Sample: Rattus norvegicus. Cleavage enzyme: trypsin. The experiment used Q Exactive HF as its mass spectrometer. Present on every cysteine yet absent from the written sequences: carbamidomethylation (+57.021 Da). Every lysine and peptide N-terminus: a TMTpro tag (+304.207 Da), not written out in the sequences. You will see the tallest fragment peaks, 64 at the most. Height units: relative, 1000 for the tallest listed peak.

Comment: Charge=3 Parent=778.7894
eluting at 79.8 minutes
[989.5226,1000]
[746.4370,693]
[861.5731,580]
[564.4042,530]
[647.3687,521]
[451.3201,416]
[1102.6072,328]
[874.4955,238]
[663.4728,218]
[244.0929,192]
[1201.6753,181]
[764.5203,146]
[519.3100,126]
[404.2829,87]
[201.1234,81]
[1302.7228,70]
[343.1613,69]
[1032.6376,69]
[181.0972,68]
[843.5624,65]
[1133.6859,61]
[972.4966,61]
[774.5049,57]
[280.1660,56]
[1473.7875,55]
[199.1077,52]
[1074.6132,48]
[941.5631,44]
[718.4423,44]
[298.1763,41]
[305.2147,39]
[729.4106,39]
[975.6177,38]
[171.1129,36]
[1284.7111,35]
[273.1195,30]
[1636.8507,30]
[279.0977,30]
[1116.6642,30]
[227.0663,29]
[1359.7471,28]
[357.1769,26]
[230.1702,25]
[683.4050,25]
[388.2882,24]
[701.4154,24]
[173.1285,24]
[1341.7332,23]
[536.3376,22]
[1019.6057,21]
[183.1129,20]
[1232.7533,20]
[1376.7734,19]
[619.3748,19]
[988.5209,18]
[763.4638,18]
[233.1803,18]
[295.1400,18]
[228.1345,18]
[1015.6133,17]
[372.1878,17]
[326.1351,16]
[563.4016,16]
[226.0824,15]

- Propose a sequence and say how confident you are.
  VDQVQDIVTGNPTVIK [0.99]

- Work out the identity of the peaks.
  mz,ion
451.3201,y1
564.4042,y2
663.4728,y3
764.5203,y4
861.5731,y5
975.6177,y6
1032.6376,y7
1133.6859,y8
1232.7533,y9
404.2829,b1
519.3100,b2
647.3687,b3
746.4370,b4
874.4955,b5
989.5226,b6
1102.6072,b7
1201.6753,b8
1302.7228,b9
1359.7471,b10
1473.7875,b11
843.5624,y5-H2O
1015.6133,y7-NH3
1116.6642,y8-NH3
729.4106,b4-NH3
972.4966,b6-NH3
1284.7111,b9-H2O
1341.7332,b10-H2O
619.3748,a3
718.4423,a4
1074.6132,a7
171.1129,int(PT-CO)
173.1285,int(VT-CO)
181.0972,int(PT-H2O)
183.1129,int(VT-H2O)
199.1077,int(PT)
201.1234,int(VT)
228.1345,int(QV)
244.0929,int(DQ)
273.1195,int(TGN)
280.1660,int(PTV-H2O)
298.1763,int(PTV)
343.1613,int(DQV)
357.1769,int(QDI)
372.1878,int(VTGN)
305.2147,tag ion